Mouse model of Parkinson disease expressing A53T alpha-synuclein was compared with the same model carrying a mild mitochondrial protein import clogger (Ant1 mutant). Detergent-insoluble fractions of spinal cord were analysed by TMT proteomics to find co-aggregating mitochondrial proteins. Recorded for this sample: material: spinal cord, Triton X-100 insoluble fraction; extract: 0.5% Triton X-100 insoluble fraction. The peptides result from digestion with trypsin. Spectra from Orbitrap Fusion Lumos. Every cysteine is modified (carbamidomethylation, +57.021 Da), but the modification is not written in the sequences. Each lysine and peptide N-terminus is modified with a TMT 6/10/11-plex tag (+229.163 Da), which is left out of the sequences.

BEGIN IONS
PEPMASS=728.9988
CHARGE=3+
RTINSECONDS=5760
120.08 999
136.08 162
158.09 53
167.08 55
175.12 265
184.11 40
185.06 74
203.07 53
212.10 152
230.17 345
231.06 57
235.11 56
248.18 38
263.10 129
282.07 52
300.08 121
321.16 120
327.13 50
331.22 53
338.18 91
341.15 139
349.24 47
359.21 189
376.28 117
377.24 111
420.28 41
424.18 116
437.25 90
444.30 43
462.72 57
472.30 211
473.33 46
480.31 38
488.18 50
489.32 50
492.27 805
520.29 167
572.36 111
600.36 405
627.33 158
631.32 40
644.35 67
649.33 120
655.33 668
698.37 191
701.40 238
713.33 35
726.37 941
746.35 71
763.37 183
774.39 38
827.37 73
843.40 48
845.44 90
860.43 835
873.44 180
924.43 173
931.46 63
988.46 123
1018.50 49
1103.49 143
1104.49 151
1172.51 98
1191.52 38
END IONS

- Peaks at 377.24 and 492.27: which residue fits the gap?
  Gap of 115.03 observed, consistent with residue mass 115.03 for aspartate (D).

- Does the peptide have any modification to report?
  Yes, it carries oxidation on M13.

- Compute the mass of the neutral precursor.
  The calculation (m/z − 1.00728) × 3 returns 2183.975 Da.

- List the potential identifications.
    FDYAFDDSAPNEM(ox)VYR [0.99]

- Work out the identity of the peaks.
  120.08,imm(F)
136.08,imm(Y)
158.09,y1-NH3+
175.12,y1+
184.11,internal-PN-CO
185.06,internal-DS-H2O
203.07,internal-DS
212.10,internal-PN
230.17,tag ion
231.06,internal-DD
235.11,internal-YA
263.10,internal-FD
321.16,y2-NH3+
338.18,y2+
341.15,internal-PNE
349.24,a1+
377.24,b1+
437.25,y3+
462.72,y7++
488.18,internal-PNEM(ox)
492.27,b2+
520.29,y4-CH4SO+
627.33,a3+
649.33,y5-CH4SO+
655.33,b3+
698.37,a4+
713.33,y5+
726.37,b4+
763.37,y6-CH4SO+
827.37,y6+
845.44,a5+
860.43,y7-CH4SO+
873.44,b5+
924.43,y7+
931.46,y8-CH4SO+
988.46,b6+
1018.50,y9-CH4SO+
1103.49,b7+
1104.49,b7+ iso1
1172.51,b8-H2O+

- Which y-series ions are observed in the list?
  y1, y2, y3, y5, y6 and y7.

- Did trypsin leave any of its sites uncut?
  The peptide contains none.

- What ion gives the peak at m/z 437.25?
  That peak, m/z 437.25, is y3+: the last 3 residues (VYR), charge 1+.